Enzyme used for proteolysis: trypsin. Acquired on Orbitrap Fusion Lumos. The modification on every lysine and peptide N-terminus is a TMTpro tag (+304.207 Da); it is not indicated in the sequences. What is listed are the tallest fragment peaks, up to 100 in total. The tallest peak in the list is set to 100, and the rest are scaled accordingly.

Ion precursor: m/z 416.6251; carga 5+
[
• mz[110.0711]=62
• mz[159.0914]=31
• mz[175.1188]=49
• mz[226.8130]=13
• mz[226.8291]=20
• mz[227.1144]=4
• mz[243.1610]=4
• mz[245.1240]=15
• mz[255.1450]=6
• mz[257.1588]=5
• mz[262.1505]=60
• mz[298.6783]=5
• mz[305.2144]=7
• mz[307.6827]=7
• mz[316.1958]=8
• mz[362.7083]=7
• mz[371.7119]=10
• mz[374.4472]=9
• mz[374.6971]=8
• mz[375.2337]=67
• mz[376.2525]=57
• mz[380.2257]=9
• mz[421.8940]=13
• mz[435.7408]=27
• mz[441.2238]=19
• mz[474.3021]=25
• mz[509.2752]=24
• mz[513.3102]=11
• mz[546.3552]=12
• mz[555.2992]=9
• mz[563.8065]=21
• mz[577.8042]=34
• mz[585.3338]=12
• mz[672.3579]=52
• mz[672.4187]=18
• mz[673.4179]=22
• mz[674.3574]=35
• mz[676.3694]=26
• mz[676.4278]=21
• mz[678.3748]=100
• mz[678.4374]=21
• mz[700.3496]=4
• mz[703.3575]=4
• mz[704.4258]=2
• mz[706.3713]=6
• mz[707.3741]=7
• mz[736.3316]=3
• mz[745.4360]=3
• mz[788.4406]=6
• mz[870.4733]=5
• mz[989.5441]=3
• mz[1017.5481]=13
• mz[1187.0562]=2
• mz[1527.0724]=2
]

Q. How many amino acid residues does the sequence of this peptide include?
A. 14 residues long.

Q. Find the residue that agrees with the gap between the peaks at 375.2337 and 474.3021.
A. The observed gap, 99.0684, agrees with the residue mass of valine (V), 99.0684.

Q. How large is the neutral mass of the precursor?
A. 2078.089 Da, calculated as (m/z − 1.00728) × 5.

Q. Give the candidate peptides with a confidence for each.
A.
1. AHTQQFHHWQVLSR 0.99

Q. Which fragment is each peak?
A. 375.2337 is y3, 110.0711 is Imm-H, 262.1505 is y2, 376.2525 is b1, 175.1188 is y1, 577.8042 is b7²⁺, 159.0914 is Imm-W, 435.7408 is b5²⁺, 474.3021 is y4, 509.2752 is b6²⁺, 245.1240 is y2-NH3, 1017.5481 is b6, 585.3338 is y5-NH3, 513.3102 is b2, 371.7119 is b4²⁺, 307.6827 is b3²⁺, 362.7083 is b4-H2O²⁺, 305.2144 is cleaved tag, 788.4406 is y6, 298.6783 is b3-H2O²⁺, 870.4733 is b5, 257.1588 is b2²⁺, 989.5441 is a6

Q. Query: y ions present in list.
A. y1, y2, y3, y4 and y6.

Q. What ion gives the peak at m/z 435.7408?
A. m/z: 435.7408 | Ion: b5²⁺ | Description: the first 5 residues (AHTQQ), charge 2+